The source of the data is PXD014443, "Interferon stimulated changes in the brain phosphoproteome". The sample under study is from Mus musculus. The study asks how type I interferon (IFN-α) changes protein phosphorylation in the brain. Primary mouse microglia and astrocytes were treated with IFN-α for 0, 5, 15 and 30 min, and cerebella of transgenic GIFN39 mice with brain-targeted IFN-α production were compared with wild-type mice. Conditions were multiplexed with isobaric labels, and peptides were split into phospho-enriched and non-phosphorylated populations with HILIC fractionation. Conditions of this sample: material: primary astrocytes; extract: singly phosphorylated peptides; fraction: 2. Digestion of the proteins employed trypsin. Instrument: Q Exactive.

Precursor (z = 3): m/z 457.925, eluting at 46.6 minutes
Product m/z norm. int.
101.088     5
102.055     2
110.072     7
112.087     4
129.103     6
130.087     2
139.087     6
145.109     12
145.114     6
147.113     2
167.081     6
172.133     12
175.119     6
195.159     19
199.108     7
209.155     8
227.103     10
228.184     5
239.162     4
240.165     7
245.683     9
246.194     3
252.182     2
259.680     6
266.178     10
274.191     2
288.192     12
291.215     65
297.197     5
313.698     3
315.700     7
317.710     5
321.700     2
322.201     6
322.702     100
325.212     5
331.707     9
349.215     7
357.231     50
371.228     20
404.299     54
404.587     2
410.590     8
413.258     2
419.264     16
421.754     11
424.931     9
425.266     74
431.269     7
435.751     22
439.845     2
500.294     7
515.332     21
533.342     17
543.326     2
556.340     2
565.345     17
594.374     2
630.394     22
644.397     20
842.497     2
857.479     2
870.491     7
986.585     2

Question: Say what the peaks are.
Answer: 291.215 (y1 +K(+144.10)), 404.299 (y2 +I), 533.342 (y3 +E), 630.394 (y4 +P), 315.700 (y4++), 209.155 (b1++ +(+144.10)-K(+144.10)), 259.680 (b2++ +T), 288.192 (b3++ +G), 274.191 (y1-NH3), 515.332 (y3-H2O), 857.479 (y7-H3PO4), 644.397 (b4-H3PO4), 322.702 (b4-H3PO4++), 371.228 (b5-H3PO4++), 870.491 (b6-H3PO4), 435.751 (b6-H3PO4++), 425.266 (parent-H3PO4+++), 199.108 (PE-CO internal), 227.103 (PE internal), 102.055 (immonium E), 145.109 (whole tag)

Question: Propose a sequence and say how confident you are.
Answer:
- (+144.10)-K(+144.10)TGS(+79.97)PEIK(+144.10) (prob. 99%)

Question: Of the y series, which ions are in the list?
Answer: y1, y2, y3 and y4.